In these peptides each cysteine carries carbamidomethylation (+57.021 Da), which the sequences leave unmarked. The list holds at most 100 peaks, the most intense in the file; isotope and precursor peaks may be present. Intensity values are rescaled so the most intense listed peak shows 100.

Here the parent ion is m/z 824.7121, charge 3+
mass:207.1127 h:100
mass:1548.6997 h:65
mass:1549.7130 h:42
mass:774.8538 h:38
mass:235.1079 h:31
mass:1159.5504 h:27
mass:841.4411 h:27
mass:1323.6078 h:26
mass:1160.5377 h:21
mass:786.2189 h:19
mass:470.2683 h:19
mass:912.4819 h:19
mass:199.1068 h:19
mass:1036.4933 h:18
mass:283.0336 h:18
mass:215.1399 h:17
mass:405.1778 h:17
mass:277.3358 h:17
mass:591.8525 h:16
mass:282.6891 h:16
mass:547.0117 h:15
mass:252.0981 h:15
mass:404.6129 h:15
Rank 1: SFSTLEGTTPEYSCALEEHVSK [good]
PTMs: only the fixed ones
Molecular formula: C106H162N26O40S
Theoretical neutral mass: 2471.1162 Da
Precursor mass error: -0.7 ppm
Intensity explained: 68%
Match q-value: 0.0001
Organism: Sparus aurata
Precursor neutral mass: 2471.114 Da
Annotation:
- y4, 470.27
- y7, 841.44
- y8, 912.48
- y10, 1159.55
- y13, 1548.70
- y13 2+, 774.85
- b2, 235.11
- b4-H2O, 405.18
- a2, 207.11
- int TP, 199.11
- int TL, 215.14
- y13 13C, 1549.71

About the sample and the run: Species: Sparus aurata. The sample: material: liver; trial: net handling; time: 45 days. The digest was prepared with trypsin. Data were collected on Q Exactive.